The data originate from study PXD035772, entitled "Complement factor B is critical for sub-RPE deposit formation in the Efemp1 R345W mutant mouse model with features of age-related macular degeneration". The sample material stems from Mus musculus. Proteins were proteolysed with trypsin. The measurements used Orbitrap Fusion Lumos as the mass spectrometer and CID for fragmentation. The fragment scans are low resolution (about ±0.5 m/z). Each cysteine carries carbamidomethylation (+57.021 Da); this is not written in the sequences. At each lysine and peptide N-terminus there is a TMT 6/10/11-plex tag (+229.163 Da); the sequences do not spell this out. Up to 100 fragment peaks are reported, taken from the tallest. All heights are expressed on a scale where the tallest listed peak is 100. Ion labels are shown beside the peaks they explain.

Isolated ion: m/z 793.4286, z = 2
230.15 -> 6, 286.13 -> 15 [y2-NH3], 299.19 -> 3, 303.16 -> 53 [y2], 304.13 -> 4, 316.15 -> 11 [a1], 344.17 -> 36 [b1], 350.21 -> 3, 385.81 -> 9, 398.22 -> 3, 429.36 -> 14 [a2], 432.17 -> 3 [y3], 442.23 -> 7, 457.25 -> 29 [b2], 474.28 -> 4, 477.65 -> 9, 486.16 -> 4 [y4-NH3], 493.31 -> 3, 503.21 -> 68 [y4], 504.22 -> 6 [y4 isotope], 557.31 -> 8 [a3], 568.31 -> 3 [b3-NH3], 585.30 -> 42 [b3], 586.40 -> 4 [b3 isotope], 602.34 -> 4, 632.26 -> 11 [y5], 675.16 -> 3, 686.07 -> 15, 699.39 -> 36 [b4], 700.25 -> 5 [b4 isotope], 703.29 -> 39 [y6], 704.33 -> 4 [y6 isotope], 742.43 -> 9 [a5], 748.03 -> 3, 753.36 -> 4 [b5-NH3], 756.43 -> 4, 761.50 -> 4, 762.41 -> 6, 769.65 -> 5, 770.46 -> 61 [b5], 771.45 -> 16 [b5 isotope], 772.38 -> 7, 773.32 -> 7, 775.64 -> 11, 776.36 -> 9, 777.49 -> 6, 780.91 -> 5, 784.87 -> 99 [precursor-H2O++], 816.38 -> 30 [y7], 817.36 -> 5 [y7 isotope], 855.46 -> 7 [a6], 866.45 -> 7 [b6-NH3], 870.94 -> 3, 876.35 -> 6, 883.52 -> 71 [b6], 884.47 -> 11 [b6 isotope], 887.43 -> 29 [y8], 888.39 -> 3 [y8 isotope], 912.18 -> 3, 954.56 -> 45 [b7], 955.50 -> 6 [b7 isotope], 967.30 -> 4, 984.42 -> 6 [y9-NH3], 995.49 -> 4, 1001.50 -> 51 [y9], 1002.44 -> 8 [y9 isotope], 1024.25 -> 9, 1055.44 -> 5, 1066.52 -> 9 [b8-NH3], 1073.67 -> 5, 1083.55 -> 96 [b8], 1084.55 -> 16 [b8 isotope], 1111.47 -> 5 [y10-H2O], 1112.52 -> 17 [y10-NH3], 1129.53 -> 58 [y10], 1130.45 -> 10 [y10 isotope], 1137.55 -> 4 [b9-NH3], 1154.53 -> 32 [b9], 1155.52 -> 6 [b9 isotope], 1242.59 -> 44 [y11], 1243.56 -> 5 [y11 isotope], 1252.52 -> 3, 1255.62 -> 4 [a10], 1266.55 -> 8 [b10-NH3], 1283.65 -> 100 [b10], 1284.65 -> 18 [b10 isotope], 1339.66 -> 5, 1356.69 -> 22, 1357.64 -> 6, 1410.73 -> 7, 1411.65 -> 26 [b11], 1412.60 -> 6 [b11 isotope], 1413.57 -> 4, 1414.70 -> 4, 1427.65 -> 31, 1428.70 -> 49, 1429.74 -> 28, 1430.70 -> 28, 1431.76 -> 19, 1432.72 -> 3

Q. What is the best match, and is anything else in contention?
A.
- NLQNAIAEAEQR [99%]

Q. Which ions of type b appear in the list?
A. b1, b2, b3, b4, b5, b6, b7, b8, b9, b10 and b11.

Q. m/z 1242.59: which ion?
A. The peak at m/z 1242.59 is assigned to y11, which represents the last 11 residues (LQNAIAEAEQR), charge 1+.